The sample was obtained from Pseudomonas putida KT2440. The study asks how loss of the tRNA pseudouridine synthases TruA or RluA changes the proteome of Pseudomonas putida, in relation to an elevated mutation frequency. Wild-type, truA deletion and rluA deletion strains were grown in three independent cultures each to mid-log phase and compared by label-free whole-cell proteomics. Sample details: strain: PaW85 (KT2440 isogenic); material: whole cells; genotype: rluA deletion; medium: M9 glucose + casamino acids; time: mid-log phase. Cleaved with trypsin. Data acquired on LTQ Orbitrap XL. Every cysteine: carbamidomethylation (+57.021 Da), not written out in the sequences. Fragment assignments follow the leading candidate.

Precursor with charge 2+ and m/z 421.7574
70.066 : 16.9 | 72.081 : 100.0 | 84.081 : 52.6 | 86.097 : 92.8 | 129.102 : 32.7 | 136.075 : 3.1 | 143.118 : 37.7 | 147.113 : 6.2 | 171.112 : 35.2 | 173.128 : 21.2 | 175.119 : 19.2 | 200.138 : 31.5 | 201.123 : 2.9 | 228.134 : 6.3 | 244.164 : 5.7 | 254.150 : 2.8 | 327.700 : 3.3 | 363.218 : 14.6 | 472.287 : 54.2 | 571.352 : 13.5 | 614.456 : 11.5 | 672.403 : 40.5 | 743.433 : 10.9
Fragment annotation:
- y1 +R, 175.119
- y4 +SLP, 472.287
- y6 +TV, 672.403
- y7 +A, 743.433
- b2 +VA, 171.112
- y4-NH3++, 228.134
- y6-H2O++, 327.700
- y7-H2O++, 363.218
- b3-H2O, 254.150
- a2, 143.118
- a3, 244.164
- TV-CO internal, 173.128
- TV internal, 201.123
- imm P, 70.066
- imm V, 72.081
- imm L/I, 86.097
Best candidate: VATVSLPR
How sure: 0.80
Close rivals: VATVTVPR [0.10]
Neutral mass: 841.500 Da